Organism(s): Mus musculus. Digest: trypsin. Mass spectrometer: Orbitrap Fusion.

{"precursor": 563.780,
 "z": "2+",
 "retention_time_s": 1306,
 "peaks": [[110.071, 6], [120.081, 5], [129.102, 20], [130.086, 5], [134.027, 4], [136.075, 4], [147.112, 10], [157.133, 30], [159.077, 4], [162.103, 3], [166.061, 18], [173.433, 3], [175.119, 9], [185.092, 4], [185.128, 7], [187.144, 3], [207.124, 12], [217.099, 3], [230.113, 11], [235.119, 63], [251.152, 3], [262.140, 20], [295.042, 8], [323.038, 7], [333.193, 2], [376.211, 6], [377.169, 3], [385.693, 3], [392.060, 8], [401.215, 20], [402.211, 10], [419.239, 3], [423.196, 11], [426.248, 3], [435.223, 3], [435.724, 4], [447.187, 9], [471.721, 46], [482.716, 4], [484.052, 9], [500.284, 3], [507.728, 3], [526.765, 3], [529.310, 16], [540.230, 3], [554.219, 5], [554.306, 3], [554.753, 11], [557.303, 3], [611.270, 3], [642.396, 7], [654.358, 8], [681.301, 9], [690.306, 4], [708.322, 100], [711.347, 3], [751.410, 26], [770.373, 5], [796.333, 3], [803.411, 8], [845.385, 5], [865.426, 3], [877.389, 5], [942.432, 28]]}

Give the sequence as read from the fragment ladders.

The precursor appears at m/z 563.780 with charge 2+; its neutral mass is 1125.545 Da.

y series, read from the C-terminus, starting from water plus a proton (19.018):
y1 147.112: +128.094 = K
y2 262.140: +115.028 = D
y3 377.169: +115.029 = D
y4 540.230: +163.061 = Y
y5 611.270: +71.040 = A
y6 708.322: +97.052 = P
y7 845.385: +137.063 = H
y8 942.432: +97.047 = P
From the end of the y ladder to the whole peptide (MH+): 184.12 = a gap, perhaps A + L/I

From a start of one proton (1.007), the b ions read from the N-terminal end:
b2 185.128: +184.121 = a gap, perhaps A + L/I
b4 419.239: +234.111 = a gap, perhaps A + Y, or F + S, or H + P
b 865.426: +446.187 = an unread stretch
Subtracting water and the last b ion from MH+: 243.12 = a gap, perhaps D + K, or G + W, or R + S

That gives [184.121]PHPAYDDK; these steps do not settle the rest.

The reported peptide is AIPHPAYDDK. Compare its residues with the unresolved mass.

184.121: AI, 184.121 by calculation
Its calculated mass is 1125.545 Da, and the precursor gives 1125.545.

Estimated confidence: 0.99
Assignments:
708.322 → y(6)
235.119 → int PH
471.721 → y(8)++
157.133 → a(2)
942.432 → y(8)
129.102 → y(1)-H2O
262.140 → y(2)
207.124 → int PH-CO
423.196 → y(7)++
147.112 → y(1)
447.187 → int PAYD
681.301 → int PHPAYD
185.128 → b(2)
110.071 → H immonium
845.385 → y(7)
130.086 → y(1)-NH3
690.306 → y(6)-H2O
136.075 → Y immonium
419.239 → b(4)
865.426 → b(8)
377.169 → y(3)
611.270 → y(5)
540.230 → y(4)